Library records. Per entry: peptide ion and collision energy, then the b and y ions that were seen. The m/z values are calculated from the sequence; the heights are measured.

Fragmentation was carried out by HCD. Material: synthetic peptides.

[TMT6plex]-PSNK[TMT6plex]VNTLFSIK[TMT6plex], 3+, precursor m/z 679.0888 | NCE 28
376.28 320 y1
414.26 20 b2
443.28 120 b4++
489.36 140 y2
492.82 240 b5++
549.84 260 b6++
576.39 290 y3
600.36 420 b7++
656.90 999 b8++
723.46 460 y4
730.44 460 b9++
754.48 50 y9++
773.95 220 b10++
811.51 60 y10++
830.50 90 b11++
836.54 100 y5
855.02 40 y11++
937.59 60 y6
1051.63 60 y7

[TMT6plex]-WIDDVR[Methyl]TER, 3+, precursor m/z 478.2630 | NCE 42
175.12 310 y1
203.11 30 y3++
288.17 20 y4++
304.16 50 y2
337.70 999 y5++
395.21 90 y6++
405.21 220 y3
416.25 210 b1
509.27 20 y8++
529.33 60 b2
644.36 130 b3
759.39 180 b4

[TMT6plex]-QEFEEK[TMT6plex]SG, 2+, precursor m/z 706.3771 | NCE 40
358.23 799 b1
487.27 999 b2
520.33 669 y3
634.34 230 b3
649.37 400 y4
763.38 539 b4
778.41 410 y5
892.42 240 b5
925.48 410 y6
1054.53 260 y7

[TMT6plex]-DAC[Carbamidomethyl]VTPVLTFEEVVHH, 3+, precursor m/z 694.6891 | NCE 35
156.08 490 y1
293.14 310 y2
345.20 80 b1
392.20 140 y3
416.23 110 b2
448.72 30 y7++
491.27 100 y4
555.78 30 y9++
576.26 729 b3
620.32 120 y5
653.84 50 y11++
675.33 629 b4
749.36 210 y6
776.38 999 b5
896.43 170 y7
972.50 340 b7
997.47 260 y8
1085.59 50 b8
1110.56 170 y9
1306.68 90 y11

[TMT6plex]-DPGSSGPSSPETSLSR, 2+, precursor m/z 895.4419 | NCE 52
175.12 360 y1
262.15 90 y2
345.20 999 b1
375.24 40 y3
442.25 70 b2
462.27 50 y4
499.27 140 b3
563.31 60 y5
586.30 100 b4
673.34 90 b5
730.36 160 b6
789.41 30 y7
914.44 10 b8

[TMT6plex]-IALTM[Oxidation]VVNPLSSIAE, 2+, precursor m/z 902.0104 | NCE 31
148.06 30 y1
219.10 100 y2
332.18 20 y3
343.25 60 b1
414.29 40 b2
506.25 20 y5
527.38 80 b3
628.42 50 b4
716.38 90 y7
775.46 260 b5
874.53 320 b6
973.60 589 b7
1087.64 999 b8
1297.78 40 b10

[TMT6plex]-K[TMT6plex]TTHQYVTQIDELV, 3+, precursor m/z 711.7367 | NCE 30
118.09 71 y1
231.17 328 y2
360.21 14 y3
463.79 100 b4++
527.82 243 b5++
587.43 14 b1
609.36 442 b6++
658.89 856 b7++
709.41 514 b8++
773.44 999 b9++
829.99 314 b10++
887.50 727 b11++
926.58 29 b4
952.02 913 b12++
1008.56 14 b13++
1054.64 29 b5
1316.77 14 b7

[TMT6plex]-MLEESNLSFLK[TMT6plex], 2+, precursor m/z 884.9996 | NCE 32
361.21 839 b1
376.28 999 y1
474.29 480 b2
489.36 480 y2
603.34 629 b3
636.43 380 y3
723.46 659 y4
732.38 500 b4
819.41 260 b5
836.54 230 y5
933.45 470 b6
950.59 190 y6
1037.62 420 y7
1046.54 420 b7
1133.57 320 b8
1166.66 290 y8
1280.64 190 b9
1295.70 330 y9
1393.72 250 b10
1408.79 310 y10

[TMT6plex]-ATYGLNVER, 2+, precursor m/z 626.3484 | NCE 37
175.12 999 y1
301.21 170 b1
304.16 60 y2
402.26 140 b2
565.32 100 b3
622.34 529 b4
630.36 50 y5
687.38 130 y6
735.42 380 b5
849.47 659 b6
948.54 120 b7
951.49 320 y8
1077.58 430 b8

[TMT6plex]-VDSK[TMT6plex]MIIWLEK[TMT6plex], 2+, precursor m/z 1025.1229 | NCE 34
329.24 180 b1
376.28 699 y1
444.27 310 b2
505.32 290 y2
618.40 260 y3
716.43 110 b8++
772.97 110 b9++
803.49 999 y9++
804.48 390 y4
837.49 150 b10++
861.01 170 y10++
888.56 130 b4
917.57 220 y5
1019.60 170 b5
1030.65 80 y6
1132.68 200 b6
1245.76 230 b7
1431.84 100 b8

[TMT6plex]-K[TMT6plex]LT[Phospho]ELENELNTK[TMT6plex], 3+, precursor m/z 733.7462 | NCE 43
294.22 519 b1++
350.76 260 b2++
376.28 999 y1
477.32 809 y2
505.79 50 b4++
591.37 919 y3
683.87 30 b7++
700.51 90 b2
704.45 400 y4
833.49 120 y5
947.54 150 y6
1076.58 60 y7

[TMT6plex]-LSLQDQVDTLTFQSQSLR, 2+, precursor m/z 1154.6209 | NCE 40
175.12 440 y1
288.20 100 y2
343.25 809 b1
375.24 110 y3
430.29 999 b2
503.29 90 y4
543.37 400 b3
590.33 160 y5
671.43 370 b4
718.38 120 y6
786.46 969 b5
865.45 170 y7
914.51 440 b6
966.50 210 y8
1013.58 180 b7
1079.58 140 y9
1128.61 350 b8
1180.63 949 y10
1229.66 140 b9
1295.66 260 y11
1342.74 60 b10
1394.73 160 y12
1443.79 40 b11
1522.79 400 y13
1590.86 20 b12
1637.81 140 y14
1765.87 60 y15
1878.96 50 y16
1965.99 70 y17

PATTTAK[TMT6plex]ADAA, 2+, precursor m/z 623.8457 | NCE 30
161.09 50 y2
169.10 999 b2
270.14 619 b3
371.19 150 b4
450.77 539 b7++
472.24 120 b5
486.29 300 b8++
543.80 659 b9++
579.32 220 b10++
704.41 539 y5
775.45 659 y6
876.50 739 y7
900.54 60 b7
977.55 619 y8
1078.59 739 y9
1149.63 320 y10